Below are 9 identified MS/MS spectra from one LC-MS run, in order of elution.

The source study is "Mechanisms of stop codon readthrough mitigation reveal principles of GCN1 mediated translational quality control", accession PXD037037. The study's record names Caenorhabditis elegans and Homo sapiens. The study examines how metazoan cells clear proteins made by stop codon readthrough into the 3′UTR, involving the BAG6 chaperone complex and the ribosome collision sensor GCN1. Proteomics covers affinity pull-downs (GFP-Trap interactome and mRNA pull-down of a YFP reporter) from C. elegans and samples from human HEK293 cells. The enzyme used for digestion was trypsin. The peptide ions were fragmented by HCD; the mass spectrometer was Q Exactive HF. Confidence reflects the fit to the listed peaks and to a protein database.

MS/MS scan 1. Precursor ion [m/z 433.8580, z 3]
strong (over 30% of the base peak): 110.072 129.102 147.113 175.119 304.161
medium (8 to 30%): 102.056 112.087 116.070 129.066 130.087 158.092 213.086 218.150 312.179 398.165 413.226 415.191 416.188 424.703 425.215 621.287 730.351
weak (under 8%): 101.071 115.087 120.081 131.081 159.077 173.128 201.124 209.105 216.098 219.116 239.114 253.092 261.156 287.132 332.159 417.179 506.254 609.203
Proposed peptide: EC(cam)AHEM(ox)ITHR
Certainty: fairly high
Molecular formula: C51H82N18O18S2
Monoisotopic mass: 1298.5496 Da
Intensity explained: 38%
Protein: Golgi apparatus protein 1 homolog (F14E5.2, Q19459)
Peaks accounted for:
| m/z | ion |
|---|---|
| 175.119 | y1 |
| 312.179 | y2 |
| 413.226 | y3 |
| 158.092 | y1-NH3 |
| 609.203 | b5-H2O |
| 102.056 | a1 |
| 110.072 | immonium H |
| 112.087 | immonium R-NH3 |

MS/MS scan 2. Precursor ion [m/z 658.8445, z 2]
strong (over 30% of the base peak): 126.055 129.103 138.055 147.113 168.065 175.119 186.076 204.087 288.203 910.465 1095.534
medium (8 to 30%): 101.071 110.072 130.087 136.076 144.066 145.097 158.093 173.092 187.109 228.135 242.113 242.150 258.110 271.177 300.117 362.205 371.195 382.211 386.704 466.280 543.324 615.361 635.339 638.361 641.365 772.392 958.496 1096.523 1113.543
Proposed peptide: ATSVSVHSSVSQK
Certainty: high
Molecular formula: C54H93N17O21
Monoisotopic mass: 1315.6732 Da
Intensity explained: 23%
Protein: ZM domain-containing protein (hpo-34, K8FDY0)
Peaks accounted for:
| m/z | ion |
|---|---|
| 147.113 | y1 |
| 362.205 | y3 |
| 635.339 | y6 |
| 772.392 | y7 |
| 386.704 | y7^2 |
| 958.496 | y9 |
| 173.092 | b2 |
| 129.103 | y1-H2O |
| 130.087 | y1-NH3 |
| 242.113 | b3-H2O |
| 145.097 | a2 |
| 101.071 | immonium Q |
| 110.072 | immonium H |

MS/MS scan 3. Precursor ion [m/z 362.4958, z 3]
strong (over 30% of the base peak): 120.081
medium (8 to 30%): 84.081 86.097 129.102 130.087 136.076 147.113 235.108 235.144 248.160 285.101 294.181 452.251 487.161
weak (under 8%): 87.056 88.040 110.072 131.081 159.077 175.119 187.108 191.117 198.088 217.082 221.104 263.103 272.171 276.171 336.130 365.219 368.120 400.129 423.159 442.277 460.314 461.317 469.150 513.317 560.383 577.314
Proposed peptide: M(ox)HDSFSAFK
Certainty: high
Molecular formula: C48H68N12O15S
Monoisotopic mass: 1084.4648 Da
Intensity explained: 73%
Peaks accounted for:
| m/z | ion |
|---|---|
| 147.113 | y1 |
| 294.181 | y2 |
| 365.219 | y3 |
| 452.251 | y4 |
| 285.101 | b2 |
| 400.129 | b3 |
| 487.161 | b4 |
| 129.102 | y1-H2O |
| 130.087 | y1-NH3 |
| 276.171 | y2-H2O |
| 221.104 | b2-CH4SO |
| 336.130 | b3-CH4SO |
| 423.159 | b4-CH4SO |
| 469.150 | b4-H2O |
| 131.081 | internal-SA-CO |
| 159.077 | internal-SA |
| 235.108 | internal-SF |
| 84.081 | immonium K-NH3 |
| 88.040 | immonium D |
| 110.072 | immonium H |
| 120.081 | immonium F |

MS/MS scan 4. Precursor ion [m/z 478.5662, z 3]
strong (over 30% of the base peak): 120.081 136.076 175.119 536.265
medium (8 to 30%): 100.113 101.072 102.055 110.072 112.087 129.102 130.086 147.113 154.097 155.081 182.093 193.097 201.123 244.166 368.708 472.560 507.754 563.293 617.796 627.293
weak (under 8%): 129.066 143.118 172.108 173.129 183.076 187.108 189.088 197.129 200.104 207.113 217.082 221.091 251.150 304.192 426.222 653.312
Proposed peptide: QAYGYDEYLRR
Certainty: high
Molecular formula: C64H92N18O20
Monoisotopic mass: 1432.6735 Da
Intensity explained: 56%
Protein: Conserved domain protein (C18E9.5, Q18091)
Peaks accounted for:
| m/z | ion |
|---|---|
| 175.119 | y1 |
| 368.708 | y5^2 |
| 426.222 | y6^2 |
| 507.754 | y7^2 |
| 536.265 | y8^2 |
| 617.796 | y9^2 |
| 653.312 | y10^2 |
| 200.104 | b2 |
| 182.093 | b2-H2O |
| 183.076 | b2-NH3 |
| 101.072 | a1 |
| 172.108 | a2 |
| 472.560 | prec-H2O^3 |
| 193.097 | internal-YG-CO |
| 221.091 | internal-YG |
| 102.055 | immonium E |
| 112.087 | immonium R-NH3 |
| 136.076 | immonium Y |

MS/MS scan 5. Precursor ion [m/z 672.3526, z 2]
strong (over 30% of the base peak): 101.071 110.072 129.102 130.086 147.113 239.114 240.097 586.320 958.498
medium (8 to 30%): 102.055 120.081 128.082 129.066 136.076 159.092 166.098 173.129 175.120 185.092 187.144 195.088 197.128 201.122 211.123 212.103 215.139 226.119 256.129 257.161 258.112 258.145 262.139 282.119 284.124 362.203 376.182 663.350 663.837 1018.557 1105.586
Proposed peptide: HTSPVFAELSQK
Certainty: fairly high
Molecular formula: C60H94N16O19
Monoisotopic mass: 1342.6881 Da
Intensity explained: 61%
Protein: Thioredoxin-related transmembrane protein 2 homolog (C35D10.10, Q18484)
Peaks accounted for:
| m/z | ion |
|---|---|
| 147.113 | y1 |
| 362.203 | y3 |
| 1018.557 | y9 |
| 1105.586 | y10 |
| 239.114 | b2 |
| 129.102 | y1-H2O |
| 130.086 | y1-NH3 |
| 257.161 | y2-H2O |
| 258.145 | y2-NH3 |
| 586.320 | y5-H2O |
| 663.350 | prec-H2O^2 |
| 663.837 | prec-NH3^2 |
| 173.129 | internal-LS-CO |
| 185.092 | internal-SP |
| 197.128 | internal-PV |
| 201.122 | internal-LS |
| 101.071 | immonium Q |
| 102.055 | immonium E |
| 110.072 | immonium H |
| 120.081 | immonium F |

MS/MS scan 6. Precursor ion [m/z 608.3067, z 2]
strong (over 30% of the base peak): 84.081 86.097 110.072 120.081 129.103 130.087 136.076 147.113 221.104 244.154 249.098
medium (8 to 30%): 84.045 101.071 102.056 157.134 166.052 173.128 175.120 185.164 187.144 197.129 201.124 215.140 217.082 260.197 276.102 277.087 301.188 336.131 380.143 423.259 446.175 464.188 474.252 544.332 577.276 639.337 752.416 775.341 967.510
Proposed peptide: (pyro)-QHSQISEYLK
Certainty: high
Molecular formula: C54H82N14O18
Monoisotopic mass: 1214.5932 Da
Intensity explained: 77%
Protein: Probable mannose-6-phosphate isomerase (ZK632.4, P34650)
Peaks accounted for:
| m/z | ion |
|---|---|
| 147.113 | y1 |
| 260.197 | y2 |
| 423.259 | y3 |
| 639.337 | y5 |
| 752.416 | y6 |
| 967.510 | y8 |
| 249.098 | b2 |
| 336.131 | b3 |
| 464.188 | b4 |
| 577.276 | b5 |
| 129.103 | y1-H2O |
| 130.087 | y1-NH3 |
| 446.175 | b4-H2O |
| 775.341 | b7-H2O |
| 84.045 | a1 |
| 221.104 | a2 |
| 173.128 | internal-IS-CO |
| 201.124 | internal-IS |
| 217.082 | internal-SE |
| 380.143 | internal-SEY |
| 84.081 | immonium K-NH3 |
| 86.097 | immonium L/I |
| 101.071 | immonium Q |
| 102.056 | immonium E |
| 110.072 | immonium H |
| 136.076 | immonium Y |

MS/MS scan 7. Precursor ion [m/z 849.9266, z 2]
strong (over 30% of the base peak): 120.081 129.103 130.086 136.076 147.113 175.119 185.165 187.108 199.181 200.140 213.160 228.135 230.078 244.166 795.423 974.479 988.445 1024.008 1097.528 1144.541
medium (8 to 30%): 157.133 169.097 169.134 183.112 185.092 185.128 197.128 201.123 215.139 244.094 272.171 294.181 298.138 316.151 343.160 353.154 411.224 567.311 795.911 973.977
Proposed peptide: LVDNLGVEELDEEPK
Certainty: fairly high
Molecular formula: C73H119N17O29
Monoisotopic mass: 1697.8360 Da
Intensity explained: 35%
Protein: Ectopic P granules protein 2 (epg-2, Q95XR4)
Peaks accounted for:
| m/z | ion |
|---|---|
| 147.113 | y1 |
| 244.166 | y2 |
| 988.445 | y8 |
| 1144.541 | y10 |
| 213.160 | b2 |
| 129.103 | y1-H2O |
| 130.086 | y1-NH3 |
| 185.165 | a2 |
| 343.160 | internal-DNL |

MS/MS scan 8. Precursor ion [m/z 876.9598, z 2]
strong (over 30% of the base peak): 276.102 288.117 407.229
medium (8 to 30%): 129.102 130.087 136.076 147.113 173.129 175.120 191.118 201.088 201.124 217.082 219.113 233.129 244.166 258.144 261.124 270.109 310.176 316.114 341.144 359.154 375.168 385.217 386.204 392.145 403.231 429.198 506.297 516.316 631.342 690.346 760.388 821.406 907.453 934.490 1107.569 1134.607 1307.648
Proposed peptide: FASEALTVIGEEVPYK
Certainty: high
Molecular formula: C81H125N17O26
Monoisotopic mass: 1751.8982 Da
Intensity explained: 53%
Peaks accounted for:
| m/z | ion |
|---|---|
| 147.113 | y1 |
| 310.176 | y2 |
| 407.229 | y3 |
| 506.297 | y4 |
| 821.406 | y7 |
| 934.490 | y8 |
| 1134.607 | y10 |
| 219.113 | b2 |
| 129.102 | y1-H2O |
| 130.087 | y1-NH3 |
| 191.118 | a2 |
| 270.109 | internal-ASE-H2O |
| 288.117 | internal-ASE |
| 316.114 | internal-GEE |
| 359.154 | internal-ASEA |
| 429.198 | internal-IGEE |
| 136.076 | immonium Y |

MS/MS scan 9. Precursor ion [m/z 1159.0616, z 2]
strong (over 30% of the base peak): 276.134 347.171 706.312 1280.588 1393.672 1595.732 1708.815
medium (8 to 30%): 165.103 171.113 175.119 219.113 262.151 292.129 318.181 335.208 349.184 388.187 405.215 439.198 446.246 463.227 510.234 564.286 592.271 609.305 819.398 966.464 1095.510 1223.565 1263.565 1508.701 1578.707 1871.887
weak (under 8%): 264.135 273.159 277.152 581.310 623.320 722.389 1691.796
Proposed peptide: VAFQYLSDIGQEFLNENSSR
Certainty: high
Molecular formula: C102H153N27O35
Monoisotopic mass: 2316.1022 Da
Intensity explained: 91%
Protein: Vesicle-trafficking protein SEC22b (sec-22, Q94241)
Peaks accounted for:
| m/z | ion |
|---|---|
| 175.119 | y1 |
| 262.151 | y2 |
| 349.184 | y3 |
| 463.227 | y4 |
| 592.271 | y5 |
| 706.312 | y6 |
| 819.398 | y7 |
| 966.464 | y8 |
| 1095.510 | y9 |
| 1223.565 | y10 |
| 1280.588 | y11 |
| 1393.672 | y12 |
| 1508.701 | y13 |
| 1595.732 | y14 |
| 1708.815 | y15 |
| 1871.887 | y16 |
| 171.113 | b2 |
| 318.181 | b3 |
| 609.305 | b5 |
| 722.389 | b6 |
| 1263.565 | y11-NH3 |
| 1578.707 | y14-NH3 |
| 1691.796 | y15-NH3 |
| 581.310 | a5 |
| 219.113 | internal-AF |
| 264.135 | internal-QY-CO |
| 276.134 | internal-FQ |
| 277.152 | internal-YL |
| 292.129 | internal-QY |
| 347.171 | internal-AFQ |
| 405.215 | internal-QYL |
| 439.198 | internal-FQY |
| 510.234 | internal-AFQY |